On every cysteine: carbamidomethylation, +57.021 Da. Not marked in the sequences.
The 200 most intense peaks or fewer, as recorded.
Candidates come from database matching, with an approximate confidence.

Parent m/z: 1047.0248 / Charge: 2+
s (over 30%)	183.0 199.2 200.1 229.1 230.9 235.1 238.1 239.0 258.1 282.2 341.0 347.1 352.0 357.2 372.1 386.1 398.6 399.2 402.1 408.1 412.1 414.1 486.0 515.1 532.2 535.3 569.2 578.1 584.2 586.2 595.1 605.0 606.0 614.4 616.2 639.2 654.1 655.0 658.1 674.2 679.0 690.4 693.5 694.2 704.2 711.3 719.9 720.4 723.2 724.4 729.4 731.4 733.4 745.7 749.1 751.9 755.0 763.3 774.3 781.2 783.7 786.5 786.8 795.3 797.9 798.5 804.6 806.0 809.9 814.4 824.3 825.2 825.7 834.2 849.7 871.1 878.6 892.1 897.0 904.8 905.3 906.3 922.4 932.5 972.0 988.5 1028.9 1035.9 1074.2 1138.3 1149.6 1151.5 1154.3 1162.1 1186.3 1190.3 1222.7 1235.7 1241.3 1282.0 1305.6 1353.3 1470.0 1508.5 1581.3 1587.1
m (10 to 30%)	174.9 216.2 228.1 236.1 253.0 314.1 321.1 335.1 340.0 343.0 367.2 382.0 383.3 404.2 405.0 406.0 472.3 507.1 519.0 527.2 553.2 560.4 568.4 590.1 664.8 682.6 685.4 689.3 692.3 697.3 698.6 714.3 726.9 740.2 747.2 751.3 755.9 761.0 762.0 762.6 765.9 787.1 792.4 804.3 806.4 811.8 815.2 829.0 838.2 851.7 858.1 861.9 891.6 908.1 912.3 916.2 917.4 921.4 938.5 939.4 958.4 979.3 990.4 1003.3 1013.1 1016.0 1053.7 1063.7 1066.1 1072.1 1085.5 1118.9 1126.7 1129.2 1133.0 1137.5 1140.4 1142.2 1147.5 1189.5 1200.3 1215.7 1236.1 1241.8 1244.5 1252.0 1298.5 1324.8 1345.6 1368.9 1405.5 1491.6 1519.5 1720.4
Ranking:
* NLEEVNTAALVDGIYSQEK: 0.90
Chemical formula: C90H145N23O34; Precursor mass error: +1.3 ppm; Share of listed intensity explained: 9%; From protein: MotA/TolQ/ExbB proton channel domain-containing protein (Tery_1706, Q114V3)
Annotation: 404.2 is y3, 654.1 is y5, 824.3 is y7, 1151.5 is y10, 1222.7 is y11, 1508.5 is y14, 755.0 is y14²⁺, 804.3 is y15²⁺, 228.1 is b2, 357.2 is b3, 486.0 is b4, 871.1 is b8, 1154.3 is b11, 1491.6 is y14-NH3, 340.0 is b3-NH3, 1137.5 is b11-NH3, 200.1 is a2

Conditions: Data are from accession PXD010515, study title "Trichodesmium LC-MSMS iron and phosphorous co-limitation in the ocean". The sample derives from Trichodesmium erythraeum IMS101. Conditions of this sample: strain: IMS101. The protease used was trypsin. Mass spectrometer: Orbitrap Fusion. MS2 resolution: low (0.5 m/z tolerance).